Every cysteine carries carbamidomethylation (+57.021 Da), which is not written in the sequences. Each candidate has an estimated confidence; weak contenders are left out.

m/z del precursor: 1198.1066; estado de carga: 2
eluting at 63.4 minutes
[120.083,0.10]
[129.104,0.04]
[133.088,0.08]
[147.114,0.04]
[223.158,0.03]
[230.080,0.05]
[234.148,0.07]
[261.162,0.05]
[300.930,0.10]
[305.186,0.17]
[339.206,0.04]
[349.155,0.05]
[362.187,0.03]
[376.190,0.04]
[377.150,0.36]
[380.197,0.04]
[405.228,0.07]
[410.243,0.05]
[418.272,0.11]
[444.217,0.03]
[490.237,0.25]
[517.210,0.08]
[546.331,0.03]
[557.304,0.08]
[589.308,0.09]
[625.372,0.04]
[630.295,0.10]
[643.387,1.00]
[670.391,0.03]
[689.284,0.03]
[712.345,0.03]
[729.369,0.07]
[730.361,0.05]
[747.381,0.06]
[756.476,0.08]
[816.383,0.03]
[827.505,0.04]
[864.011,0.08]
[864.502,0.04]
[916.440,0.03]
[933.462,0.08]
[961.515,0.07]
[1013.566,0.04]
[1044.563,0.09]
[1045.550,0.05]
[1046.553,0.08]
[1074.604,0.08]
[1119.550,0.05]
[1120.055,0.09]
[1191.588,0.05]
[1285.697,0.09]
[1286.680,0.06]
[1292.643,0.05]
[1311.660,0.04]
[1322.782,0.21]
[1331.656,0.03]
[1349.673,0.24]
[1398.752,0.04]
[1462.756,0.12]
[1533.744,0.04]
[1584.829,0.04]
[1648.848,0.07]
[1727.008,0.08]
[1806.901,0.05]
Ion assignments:
147.114	y1
234.148	y2
305.186	y3
418.272	y4
546.331	y6
643.387	y7
756.476	y8
827.505	y9
1044.563	y11
1191.588	y12
1292.643	y13
1349.673	y14
1462.756	y15
1648.848	y16
1806.901	y18
230.080	b2
377.150	b3
490.237	b4
589.308	b5
747.381	b7
933.462	b8
1046.553	b9
129.104	y1-H2O
625.372	y7-H2O
1331.656	y14-H2O
1398.752	y15-CH4SO
729.369	b7-H2O
730.361	b7-NH3
916.440	b8-NH3
349.155	a3
261.162	internal-FL
339.206	internal-ALPG
376.190	internal-DFL
410.243	internal-PGAIA
120.083	imm F
Ranked matches: {"NDFLVSAWLGTM(ox)GCALPGAIASK": 0.99}
Chemical formula: C106H167N27O32S2
Theoretical neutral mass: 2394.1712 Da
Precursor error: +11.5 ppm
Intensity explained: 68%
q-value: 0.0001
Stretches of unproven order: N1-D2, S6-A7, G13-C14, G18-A19
Apparently also in the isolation window: SGELGILPGHIPLVSPVDIDIVR (2+, m/z 1198.70): b5 444.217, b6 557.304, b11 1074.604, y12 1322.782, y16 1727.008

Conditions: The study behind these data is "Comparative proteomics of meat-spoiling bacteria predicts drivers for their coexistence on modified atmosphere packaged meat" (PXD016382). Recorded for this sample: material: bacterial cells; medium: meat simulation medium; time: exponential growth phase. Digestion: trypsin. Instrument: Q Exactive HF-X; fragmentation: HCD.